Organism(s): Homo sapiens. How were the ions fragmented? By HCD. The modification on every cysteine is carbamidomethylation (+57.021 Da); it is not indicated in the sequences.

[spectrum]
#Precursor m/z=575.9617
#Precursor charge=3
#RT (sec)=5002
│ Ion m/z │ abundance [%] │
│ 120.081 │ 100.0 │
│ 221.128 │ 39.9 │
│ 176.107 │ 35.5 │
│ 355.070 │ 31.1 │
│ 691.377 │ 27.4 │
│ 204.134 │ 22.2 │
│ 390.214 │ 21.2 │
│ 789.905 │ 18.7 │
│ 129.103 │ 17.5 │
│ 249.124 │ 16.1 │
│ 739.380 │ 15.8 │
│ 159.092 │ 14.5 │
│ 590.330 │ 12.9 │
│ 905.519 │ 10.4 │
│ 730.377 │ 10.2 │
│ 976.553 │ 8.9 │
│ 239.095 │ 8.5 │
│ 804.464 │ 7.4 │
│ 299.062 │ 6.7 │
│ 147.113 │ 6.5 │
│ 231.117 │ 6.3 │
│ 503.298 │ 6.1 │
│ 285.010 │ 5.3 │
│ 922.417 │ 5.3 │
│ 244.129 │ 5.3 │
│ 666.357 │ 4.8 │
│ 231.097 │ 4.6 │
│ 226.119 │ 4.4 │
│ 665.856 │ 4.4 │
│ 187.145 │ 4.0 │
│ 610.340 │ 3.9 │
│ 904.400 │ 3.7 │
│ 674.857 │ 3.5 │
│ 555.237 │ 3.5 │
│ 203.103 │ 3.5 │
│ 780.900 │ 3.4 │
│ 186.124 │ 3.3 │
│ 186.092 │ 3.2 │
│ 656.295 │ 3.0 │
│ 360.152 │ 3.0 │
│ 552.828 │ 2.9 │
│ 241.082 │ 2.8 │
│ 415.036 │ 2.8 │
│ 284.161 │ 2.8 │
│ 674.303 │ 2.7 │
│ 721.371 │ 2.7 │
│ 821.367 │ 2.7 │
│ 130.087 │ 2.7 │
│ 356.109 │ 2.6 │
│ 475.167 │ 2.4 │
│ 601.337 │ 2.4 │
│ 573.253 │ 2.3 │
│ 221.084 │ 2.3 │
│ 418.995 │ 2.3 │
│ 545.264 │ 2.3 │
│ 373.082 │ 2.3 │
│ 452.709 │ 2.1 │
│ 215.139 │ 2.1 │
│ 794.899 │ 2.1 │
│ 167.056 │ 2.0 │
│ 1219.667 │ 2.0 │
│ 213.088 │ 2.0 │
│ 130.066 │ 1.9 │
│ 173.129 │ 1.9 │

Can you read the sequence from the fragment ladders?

The precursor sits at m/z 575.9617 with charge 3+, so the neutral mass is 1724.863 Da.

The y ions, taken from the C-terminus, build up from water plus a proton (19.018):
y1 147.113: +128.095 = K
y2 204.134: +57.021 = G
y3 390.214: +186.080 = W
y4 503.298: +113.084 = L/I
y5 590.330: +87.032 = S
y6 691.377: +101.047 = T
y7 804.464: +113.087 = L/I
y9 976.553: +172.089 = tentatively A + T, order unknown
y11 1219.667: +243.114 = tentatively D + K, or G + W, or R + S, order unknown
From the final y ion to the full peptide (MH+): 506.20 = an open gap

b ions, from the N-terminus, starting at a proton (1.007):
b2 249.124: +248.117 = tentatively F + T, order unknown
b(n) 821.367: +572.243 = an open gap
b(n) 922.417: +101.050 = T

Given the precursor mass, the b ion at 249.124 and the y ion at 1219.667 break bonds that are 258.09 apart: perhaps E + E
Given the precursor mass, the b ion at 821.367 and the y ion at 976.553 break bonds that are 71.04 apart: A

These singly charged ions give only part of the sequence: {248.117}{258.09}{243.114}ATLTSLWGK. Mass does not tell L from I, so L stands for either.

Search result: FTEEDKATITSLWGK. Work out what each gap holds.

248.117 Da is FT, whose residues add up to 248.116.
258.09 Da is EE, whose residues add up to 258.085.
243.114 Da is DK, whose residues add up to 243.122.
Peptide mass: 1724.862 Da (calculated).

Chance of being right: 99%
Fragment matches:
m/z 120.081: immonium F
m/z 221.128: a2
m/z 691.377: y6
m/z 204.134: y2
m/z 390.214: y3
m/z 789.905: y14(2+)
m/z 129.103: y1-H2O
m/z 249.124: b2
m/z 739.380: y13(2+)
m/z 159.092: immonium W
m/z 590.330: y5
m/z 730.377: y13-H2O(2+)
m/z 976.553: y9
m/z 804.464: y7
m/z 147.113: y1
m/z 503.298: y4
m/z 922.417: b8
m/z 244.129: internal DK
m/z 666.357: y12-H2O(2+) 13C
m/z 231.097: internal TE
m/z 665.856: y12-H2O(2+)
m/z 187.145: internal TI-CO
m/z 610.340: y11(2+)
m/z 904.400: b8-H2O
m/z 674.857: y12(2+)
m/z 203.103: internal TE-CO
m/z 780.900: y14-H2O(2+)
m/z 186.124: y2-H2O
m/z 360.152: b3-H2O
m/z 552.828: y10(2+)
m/z 821.367: b7
m/z 130.087: y1-NH3
m/z 475.167: internal TEED
m/z 601.337: y11-H2O(2+)
m/z 452.709: b8-H2O(2+)
m/z 215.139: internal TI
m/z 1219.667: y11
m/z 213.088: internal TE-H2O